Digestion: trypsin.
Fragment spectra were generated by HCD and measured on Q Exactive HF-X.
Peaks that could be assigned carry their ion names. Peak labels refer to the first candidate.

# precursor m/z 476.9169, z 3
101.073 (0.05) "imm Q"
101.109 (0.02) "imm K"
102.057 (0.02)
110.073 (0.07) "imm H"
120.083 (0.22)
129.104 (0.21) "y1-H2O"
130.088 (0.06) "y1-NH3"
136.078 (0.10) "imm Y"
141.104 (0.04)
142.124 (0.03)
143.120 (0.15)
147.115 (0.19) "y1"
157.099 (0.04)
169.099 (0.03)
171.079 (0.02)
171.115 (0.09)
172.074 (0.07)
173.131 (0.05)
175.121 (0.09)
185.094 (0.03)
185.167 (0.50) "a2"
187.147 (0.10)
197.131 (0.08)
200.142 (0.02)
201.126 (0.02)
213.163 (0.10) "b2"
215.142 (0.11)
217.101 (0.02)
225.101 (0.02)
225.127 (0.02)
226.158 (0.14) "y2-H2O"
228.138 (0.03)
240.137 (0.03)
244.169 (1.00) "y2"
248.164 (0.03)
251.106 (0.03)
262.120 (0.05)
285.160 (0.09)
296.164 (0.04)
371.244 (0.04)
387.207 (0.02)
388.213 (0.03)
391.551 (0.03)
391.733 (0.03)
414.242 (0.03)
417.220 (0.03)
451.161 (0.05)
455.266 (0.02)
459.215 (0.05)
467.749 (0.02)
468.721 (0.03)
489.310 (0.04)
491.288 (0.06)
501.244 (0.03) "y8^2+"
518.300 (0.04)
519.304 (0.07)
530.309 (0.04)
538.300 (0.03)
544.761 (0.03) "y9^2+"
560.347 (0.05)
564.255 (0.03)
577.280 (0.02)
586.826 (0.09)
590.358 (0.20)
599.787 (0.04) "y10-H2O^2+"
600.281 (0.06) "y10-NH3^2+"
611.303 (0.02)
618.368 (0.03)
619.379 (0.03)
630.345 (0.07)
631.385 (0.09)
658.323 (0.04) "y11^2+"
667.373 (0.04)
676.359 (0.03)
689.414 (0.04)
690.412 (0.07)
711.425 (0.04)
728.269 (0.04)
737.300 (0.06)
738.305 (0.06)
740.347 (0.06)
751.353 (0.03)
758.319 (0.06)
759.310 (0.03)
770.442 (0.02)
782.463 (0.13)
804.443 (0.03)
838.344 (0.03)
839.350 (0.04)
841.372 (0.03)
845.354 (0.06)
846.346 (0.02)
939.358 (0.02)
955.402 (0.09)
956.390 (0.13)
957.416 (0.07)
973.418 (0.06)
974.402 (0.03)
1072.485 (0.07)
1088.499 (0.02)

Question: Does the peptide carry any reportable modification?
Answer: No modifications to list.

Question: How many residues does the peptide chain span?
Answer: 12 residues long.

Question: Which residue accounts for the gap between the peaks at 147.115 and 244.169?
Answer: Here the gap is 97.054, a match for proline (P) with its residue mass of 97.053.

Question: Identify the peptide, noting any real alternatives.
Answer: LVQSHDYNLDPK
Certainty: 99%

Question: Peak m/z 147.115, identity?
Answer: What appears at m/z 147.115 is y1, namely the last residue (K), charge 1+.